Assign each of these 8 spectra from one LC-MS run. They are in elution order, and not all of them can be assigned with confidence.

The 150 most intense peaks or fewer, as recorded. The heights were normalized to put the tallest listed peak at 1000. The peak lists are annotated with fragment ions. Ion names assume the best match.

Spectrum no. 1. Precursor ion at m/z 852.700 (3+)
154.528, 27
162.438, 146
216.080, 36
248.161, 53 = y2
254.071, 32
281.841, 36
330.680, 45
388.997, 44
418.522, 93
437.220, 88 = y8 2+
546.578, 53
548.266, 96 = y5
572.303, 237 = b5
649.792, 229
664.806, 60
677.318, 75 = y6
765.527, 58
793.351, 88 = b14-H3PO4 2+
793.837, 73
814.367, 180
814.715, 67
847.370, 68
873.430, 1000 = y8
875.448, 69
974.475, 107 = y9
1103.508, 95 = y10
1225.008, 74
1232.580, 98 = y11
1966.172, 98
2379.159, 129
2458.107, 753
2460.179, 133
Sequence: KEDAKPETES(ph)EEETPVENGETK (about even) / KEDAKPET(ph)ESEEETPVENGETK (less likely)
The peaks do not settle the modification site.

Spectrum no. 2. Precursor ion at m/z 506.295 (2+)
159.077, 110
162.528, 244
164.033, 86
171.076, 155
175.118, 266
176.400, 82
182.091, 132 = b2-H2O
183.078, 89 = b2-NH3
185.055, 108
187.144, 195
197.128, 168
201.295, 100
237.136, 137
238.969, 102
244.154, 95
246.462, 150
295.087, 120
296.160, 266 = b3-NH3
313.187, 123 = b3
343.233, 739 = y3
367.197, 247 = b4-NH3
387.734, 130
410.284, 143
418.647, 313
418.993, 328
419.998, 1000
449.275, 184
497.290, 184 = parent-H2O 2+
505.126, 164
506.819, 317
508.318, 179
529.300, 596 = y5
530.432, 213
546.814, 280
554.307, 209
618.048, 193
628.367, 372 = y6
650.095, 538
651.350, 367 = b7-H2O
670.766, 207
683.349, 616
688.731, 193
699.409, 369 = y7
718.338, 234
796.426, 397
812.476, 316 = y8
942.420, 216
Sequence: QALAVADPVK (almost certain)
Formula: C45H78N12O14; Monoisotopic mass: 1010.5760 Da; Explained intensity: 32%

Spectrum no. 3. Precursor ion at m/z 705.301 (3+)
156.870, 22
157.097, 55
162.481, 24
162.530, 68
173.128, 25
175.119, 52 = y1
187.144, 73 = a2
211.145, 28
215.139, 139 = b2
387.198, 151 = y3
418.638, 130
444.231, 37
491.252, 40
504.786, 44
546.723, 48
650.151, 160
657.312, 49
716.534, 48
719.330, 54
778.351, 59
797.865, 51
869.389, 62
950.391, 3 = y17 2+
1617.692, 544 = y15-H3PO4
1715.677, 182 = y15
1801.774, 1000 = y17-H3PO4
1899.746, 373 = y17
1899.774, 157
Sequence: LTPSPYHGM(ox)SSEGSLS(ph)PDR (about even) / LTPSPYHGM(ox)SSEGS(ph)LSPDR (less likely)
The peaks do not settle the modification site.

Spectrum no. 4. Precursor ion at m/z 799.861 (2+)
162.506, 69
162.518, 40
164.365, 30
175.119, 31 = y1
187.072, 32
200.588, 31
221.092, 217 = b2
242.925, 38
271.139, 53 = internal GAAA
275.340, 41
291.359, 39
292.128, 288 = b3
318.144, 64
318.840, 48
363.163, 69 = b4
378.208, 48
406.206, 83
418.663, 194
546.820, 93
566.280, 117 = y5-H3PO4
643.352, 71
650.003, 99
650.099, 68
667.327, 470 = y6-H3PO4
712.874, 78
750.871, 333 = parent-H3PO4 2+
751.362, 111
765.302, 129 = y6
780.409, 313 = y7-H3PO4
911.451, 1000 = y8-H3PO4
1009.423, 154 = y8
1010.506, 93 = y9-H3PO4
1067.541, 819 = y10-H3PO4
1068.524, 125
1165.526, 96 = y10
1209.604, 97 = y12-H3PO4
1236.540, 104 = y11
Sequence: YGAAAGVMITAS(ph)HNR (almost certain)
Formula: C64H104N21O23PS; Monoisotopic mass: 1597.7072 Da; Explained intensity: 76%

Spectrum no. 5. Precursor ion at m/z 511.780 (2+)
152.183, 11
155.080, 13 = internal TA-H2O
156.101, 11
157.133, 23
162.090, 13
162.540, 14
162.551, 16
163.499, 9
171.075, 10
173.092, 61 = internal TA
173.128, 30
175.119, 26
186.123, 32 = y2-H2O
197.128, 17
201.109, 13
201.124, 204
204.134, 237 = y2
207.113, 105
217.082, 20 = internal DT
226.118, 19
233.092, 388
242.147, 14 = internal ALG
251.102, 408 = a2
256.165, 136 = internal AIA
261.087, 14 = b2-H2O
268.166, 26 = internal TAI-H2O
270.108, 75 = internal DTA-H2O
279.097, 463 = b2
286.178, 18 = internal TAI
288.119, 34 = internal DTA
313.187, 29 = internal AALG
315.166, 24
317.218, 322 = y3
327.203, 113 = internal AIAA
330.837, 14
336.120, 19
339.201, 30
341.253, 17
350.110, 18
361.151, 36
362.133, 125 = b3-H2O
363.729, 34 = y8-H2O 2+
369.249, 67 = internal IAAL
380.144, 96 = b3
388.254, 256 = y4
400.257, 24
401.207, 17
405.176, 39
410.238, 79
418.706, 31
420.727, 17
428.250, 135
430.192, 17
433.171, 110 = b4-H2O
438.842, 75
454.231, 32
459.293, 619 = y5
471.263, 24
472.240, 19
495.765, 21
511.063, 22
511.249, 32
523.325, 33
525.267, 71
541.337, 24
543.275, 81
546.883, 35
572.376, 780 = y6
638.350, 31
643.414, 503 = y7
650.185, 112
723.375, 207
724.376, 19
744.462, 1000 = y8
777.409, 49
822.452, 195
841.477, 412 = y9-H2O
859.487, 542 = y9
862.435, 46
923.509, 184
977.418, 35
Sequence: YDTAIAALGK (almost certain)
Formula: C46H75N11O15; Monoisotopic mass: 1021.5444 Da; Explained intensity: 70%

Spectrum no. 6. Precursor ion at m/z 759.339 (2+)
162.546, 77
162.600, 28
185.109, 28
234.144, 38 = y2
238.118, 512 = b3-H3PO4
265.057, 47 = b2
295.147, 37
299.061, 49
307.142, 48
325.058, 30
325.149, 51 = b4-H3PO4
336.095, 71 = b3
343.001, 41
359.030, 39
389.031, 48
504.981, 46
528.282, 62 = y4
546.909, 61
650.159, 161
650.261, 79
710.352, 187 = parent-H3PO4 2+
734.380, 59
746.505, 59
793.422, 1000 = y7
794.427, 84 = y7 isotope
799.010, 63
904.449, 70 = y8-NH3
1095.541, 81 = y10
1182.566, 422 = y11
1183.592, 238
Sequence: S(ph)PASSSQPPAFFSK (highly likely)
Formula: C65H97N16O24P; Monoisotopic mass: 1516.6599 Da; Explained intensity: 69%

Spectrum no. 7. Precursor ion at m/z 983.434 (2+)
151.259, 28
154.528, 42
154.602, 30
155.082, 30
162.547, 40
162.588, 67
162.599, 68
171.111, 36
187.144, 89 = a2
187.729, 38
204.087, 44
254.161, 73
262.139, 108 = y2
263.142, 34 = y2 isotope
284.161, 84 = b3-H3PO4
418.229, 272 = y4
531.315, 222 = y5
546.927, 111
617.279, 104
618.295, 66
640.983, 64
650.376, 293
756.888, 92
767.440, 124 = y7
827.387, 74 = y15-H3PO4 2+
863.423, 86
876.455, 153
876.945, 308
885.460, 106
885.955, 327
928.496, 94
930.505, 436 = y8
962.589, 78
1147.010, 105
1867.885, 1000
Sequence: TLS(ph)TS(ph)GESLYHVLGVDK (less likely) / TLS(ph)TSGES(ph)LYHVLGVDK (less likely) / TLS(ph)T(ph)SGESLYHVLGVDK (less likely) / TLST(ph)S(ph)GESLYHVLGVDK (less likely)
The peaks do not settle the modification site.

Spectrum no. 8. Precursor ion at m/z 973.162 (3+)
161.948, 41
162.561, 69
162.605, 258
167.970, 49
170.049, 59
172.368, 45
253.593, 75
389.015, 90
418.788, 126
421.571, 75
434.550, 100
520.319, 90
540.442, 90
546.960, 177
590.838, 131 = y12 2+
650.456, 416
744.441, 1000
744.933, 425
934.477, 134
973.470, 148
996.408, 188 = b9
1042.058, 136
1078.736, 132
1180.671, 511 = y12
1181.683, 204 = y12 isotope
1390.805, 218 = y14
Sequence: T(ph)PSPSFELGLSSFPPLPGAAGNLKPEVK (less likely) / TPS(ph)PSFELGLSSFPPLPGAAGNLKPEVK (less likely) / TPSPS(ph)FELGLSSFPPLPGAAGNLKPEVK (less likely)
The peaks do not settle the modification site.

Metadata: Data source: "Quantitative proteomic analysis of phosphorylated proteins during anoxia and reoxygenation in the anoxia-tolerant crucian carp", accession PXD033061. The sample derives from Carassius carassius. The sample: material: brain; extract: phosphopeptides (TiO2 enrichment). The protease here was trypsin. Source instrument: Q Exactive.